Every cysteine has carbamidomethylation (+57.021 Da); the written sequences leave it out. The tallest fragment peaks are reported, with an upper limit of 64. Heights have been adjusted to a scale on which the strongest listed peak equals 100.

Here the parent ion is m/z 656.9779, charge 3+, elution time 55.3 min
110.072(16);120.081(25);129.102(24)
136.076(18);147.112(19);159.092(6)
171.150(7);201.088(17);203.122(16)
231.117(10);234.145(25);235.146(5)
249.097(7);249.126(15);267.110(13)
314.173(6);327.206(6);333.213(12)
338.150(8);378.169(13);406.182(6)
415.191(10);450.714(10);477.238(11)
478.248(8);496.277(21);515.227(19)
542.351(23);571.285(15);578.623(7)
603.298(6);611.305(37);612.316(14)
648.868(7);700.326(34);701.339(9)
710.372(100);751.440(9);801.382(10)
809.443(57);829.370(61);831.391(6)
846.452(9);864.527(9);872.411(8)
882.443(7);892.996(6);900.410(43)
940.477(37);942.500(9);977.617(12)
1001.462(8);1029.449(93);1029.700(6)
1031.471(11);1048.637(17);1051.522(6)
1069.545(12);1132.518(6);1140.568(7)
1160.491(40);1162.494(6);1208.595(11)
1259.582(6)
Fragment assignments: 129.102 [y1-H2O], 136.076 [immonium Y], 147.112 [y1], 201.088 [internal EA], 203.122 [internal MV-CO], 231.117 [internal MV], 234.145 [y2], 314.173 [internal VVD], 333.213 [y3], 378.169 [internal VDY], 406.182 [b7-H2O^2+], 415.191 [b7^2+], 450.714 [b8^2+], 477.238 [internal VVDY], 496.277 [y4], 515.227 [b9^2+], 571.285 [b5], 611.305 [y5], 700.326 [b6], 710.372 [y6], 809.443 [y7], 829.370 [b7], 872.411 [a8], 900.410 [b8], 940.477 [y8], 1001.462 [a9], 1029.449 [b9], 1051.522 [y9-H2O], 1140.568 [y10], 1160.491 [b10]
Interpretation: LRGEDEEAEMVVDYVSK
Posterior probability: 0.99
Mods: none
Formula: C83H133N21O32S
Intensity explained: 70%

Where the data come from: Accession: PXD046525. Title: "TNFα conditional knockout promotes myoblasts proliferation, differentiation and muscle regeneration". The origin of the sample is Mus musculus. Recorded for this sample: material: primary myoblasts; genotype: floxed control (Tnf flox); time: 2 days differentiation; extract: cytoplasmic protein fraction. The digestion used trypsin. Note that the data were acquired on Orbitrap Exploris 480 with HCD fragmentation.